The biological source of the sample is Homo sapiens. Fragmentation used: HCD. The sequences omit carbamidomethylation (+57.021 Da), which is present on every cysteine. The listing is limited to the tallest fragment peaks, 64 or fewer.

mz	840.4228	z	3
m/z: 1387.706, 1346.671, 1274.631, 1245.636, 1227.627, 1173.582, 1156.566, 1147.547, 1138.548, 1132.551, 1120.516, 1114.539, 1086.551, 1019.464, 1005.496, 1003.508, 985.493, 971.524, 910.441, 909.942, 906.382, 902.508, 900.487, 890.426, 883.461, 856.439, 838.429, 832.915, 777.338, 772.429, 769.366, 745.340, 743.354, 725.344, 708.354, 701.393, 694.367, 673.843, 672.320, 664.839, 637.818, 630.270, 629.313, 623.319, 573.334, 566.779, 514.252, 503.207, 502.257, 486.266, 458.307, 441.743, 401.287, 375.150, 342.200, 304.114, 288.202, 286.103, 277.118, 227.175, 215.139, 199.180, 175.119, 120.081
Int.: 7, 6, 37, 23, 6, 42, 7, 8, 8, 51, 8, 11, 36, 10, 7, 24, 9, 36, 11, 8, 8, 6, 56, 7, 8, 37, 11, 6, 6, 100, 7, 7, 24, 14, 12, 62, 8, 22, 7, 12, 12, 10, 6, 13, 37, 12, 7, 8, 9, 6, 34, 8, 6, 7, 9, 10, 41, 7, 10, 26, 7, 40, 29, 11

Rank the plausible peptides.
IIDGDGTALFEITSDAQAQDGIIR, probability 99%

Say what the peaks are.
772.429 y7, 701.393 y6, 900.487 y8, 1132.551 b11, 1173.582 y11, 288.202 y2, 199.180 a2, 1274.631 y12, 856.439 b9, 573.334 y5, 971.524 y9, 1086.551 y10, 458.307 y4, 175.119 y1, 227.175 b2, 743.354 b8, 1003.508 b10, 1245.636 b12, 725.344 b8-H2O, 637.818 y12^2, 120.081 Imm-F, 1114.539 b11-H2O, 838.429 b9-H2O, 304.114 int. TSD, 277.118 int. FE, 985.493 b10-H2O, 342.200 b3, 441.743 y8-H2O^2, 883.461 y8-NH3, 694.367 y13^2, 672.320 b7, 375.150 int. TSDA, 514.252 b5, 215.139 int. IT, 286.103 int. TSD-H2O, 1156.566 y11-NH3, 1387.706 y13, 486.266 y9^2, 1227.627 b12-H2O, 401.287 y3, 1346.671 b13

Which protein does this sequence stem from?
Cadherin-8 (CDH8, P55286), residues 315 to 338.